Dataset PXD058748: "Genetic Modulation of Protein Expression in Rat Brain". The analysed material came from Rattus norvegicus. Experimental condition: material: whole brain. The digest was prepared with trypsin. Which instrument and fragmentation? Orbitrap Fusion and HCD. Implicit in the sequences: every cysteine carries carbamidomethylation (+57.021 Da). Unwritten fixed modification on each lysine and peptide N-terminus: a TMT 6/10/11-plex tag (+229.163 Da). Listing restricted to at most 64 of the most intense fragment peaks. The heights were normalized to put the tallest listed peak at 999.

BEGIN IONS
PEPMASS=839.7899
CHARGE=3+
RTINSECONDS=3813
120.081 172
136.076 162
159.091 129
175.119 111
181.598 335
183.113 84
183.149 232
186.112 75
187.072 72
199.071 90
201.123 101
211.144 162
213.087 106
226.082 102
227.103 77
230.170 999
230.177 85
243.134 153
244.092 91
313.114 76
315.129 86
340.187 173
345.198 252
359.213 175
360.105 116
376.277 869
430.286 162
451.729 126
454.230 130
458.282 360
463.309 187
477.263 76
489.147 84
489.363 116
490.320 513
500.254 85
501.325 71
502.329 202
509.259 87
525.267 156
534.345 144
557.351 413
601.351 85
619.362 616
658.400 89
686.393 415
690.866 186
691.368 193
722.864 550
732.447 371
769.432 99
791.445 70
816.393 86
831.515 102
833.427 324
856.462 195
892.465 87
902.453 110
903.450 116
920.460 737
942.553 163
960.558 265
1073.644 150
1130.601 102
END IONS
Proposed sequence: EVVEM[+15.9949]SPLENAIEVLENK, probability 0.99
Modified residues: oxidation on M5; Molecular formula: C104[13C]8H187N23[15N]2O37S; Monoisotopic mass: 2516.3450 Da; Precursor mass error: +1.2 ppm; Matched intensity: 67%; Bond coverage: 14 of 17; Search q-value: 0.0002; Protein's organism: Rattus norvegicus; Precursor neutral mass: 2516.348 Da
Fragment matches: 183.15 = PL-CO internal, 211.14 = PL internal, 226.08 = EN-H2O internal, 230.17 = cleaved tag, 243.13 = LE internal, 244.09 = EN internal, 315.13 = ENA internal, 340.19 = PLE internal, 359.21 = b1, 376.28 = y1, 430.29 = a2, 454.23 = PLEN internal, 458.28 = b2, 490.32 = y2, 525.27 = PLENA internal, 557.35 = b3, 601.35 = y3-H2O, 619.36 = y3, 658.40 = a4, 686.39 = b4, 732.45 = y4, 769.43 = b5-CH4SO, 831.52 = y5, 833.43 = b5, 856.46 = b6-CH4SO, 892.47 = a6, 902.45 = b6-H2O, 903.45 = b6-H2O M+1, 920.46 = b6, 942.55 = y6-H2O, 960.56 = y6, 1073.64 = y7, 1130.60 = b8